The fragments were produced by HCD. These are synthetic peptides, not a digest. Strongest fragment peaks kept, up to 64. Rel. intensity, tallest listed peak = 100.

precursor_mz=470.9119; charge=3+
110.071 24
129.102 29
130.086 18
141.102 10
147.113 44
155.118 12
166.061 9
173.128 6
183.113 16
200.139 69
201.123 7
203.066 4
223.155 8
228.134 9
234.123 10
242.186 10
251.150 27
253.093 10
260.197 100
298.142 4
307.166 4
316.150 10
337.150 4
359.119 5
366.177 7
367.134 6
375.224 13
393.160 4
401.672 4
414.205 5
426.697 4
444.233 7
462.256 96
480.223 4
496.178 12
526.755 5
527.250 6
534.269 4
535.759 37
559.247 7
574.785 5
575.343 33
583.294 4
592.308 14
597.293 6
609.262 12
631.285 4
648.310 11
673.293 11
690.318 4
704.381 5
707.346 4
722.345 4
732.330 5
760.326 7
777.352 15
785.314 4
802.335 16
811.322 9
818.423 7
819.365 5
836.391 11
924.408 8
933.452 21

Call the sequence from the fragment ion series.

With a charge of 3+, the precursor at m/z 470.9119 amounts to 1409.714 Da as a neutral molecule.

y series, read from the C-terminus, starting from water plus a proton (19.018):
y1 147.113: +128.095 = K
y2 260.197: +113.084 = L/I
y3 375.224: +115.027 = D
y4 462.256: +87.032 = S
y5 575.343: +113.087 = L/I
y6 704.381: +129.038 = E
y7 818.423: +114.042 = N
y8 933.452: +115.029 = D
MH+ exceeds the last y ion by 477.27, corresponding to an open gap

The b ladder begins at 1.007 (a proton) and is read from the N-terminus:
b2 228.134: +227.127 = a gap that may be A + R, or L/I + N, or Q + V (this step gives no order)
b? 707.346: +479.212 = an open gap
b? 836.391: +129.045 = E

The complement of y 933.452 lies 250.14 from b 228.134: a gap that may be H + L/I (this step gives no order)

So far the sequence reads [227.127 Da][250.14 Da]DNELSDLK, with masses in place of the unread parts. Any L could be I.

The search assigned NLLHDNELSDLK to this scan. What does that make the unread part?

227.127 = NL (calculated 227.127)
250.14 = LH (calculated 250.143)
Peptide mass: 1409.715 Da (calculated).

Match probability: 99%
Labelled peaks:
y1	147.113
y2	260.197
y3	375.224
y4	462.256
y5	575.343
y6	704.381
y7	818.423
y8	933.452
y9^2+	535.759
b2	228.134
b6	707.346
b7	836.391
y1-H2O	129.102
y1-NH3	130.086
y2-H2O	242.186
y9-H2O^2+	526.755
y9-NH3^2+	527.250
y10-H2O^2+	583.294
b6-NH3	690.318
b7-NH3	819.365
a2	200.139
internal LS-CO	173.128
internal LS-H2O	183.113
internal LS	201.123
internal SD	203.066
internal LH-CO	223.155
internal LH	251.150
internal HD	253.093
internal LSD-H2O	298.142
internal LSD	316.150
internal DNE	359.119
internal LHD	366.177
internal HDN	367.134
internal LHDN	480.223
internal HDNE	496.178
Imm-H	110.071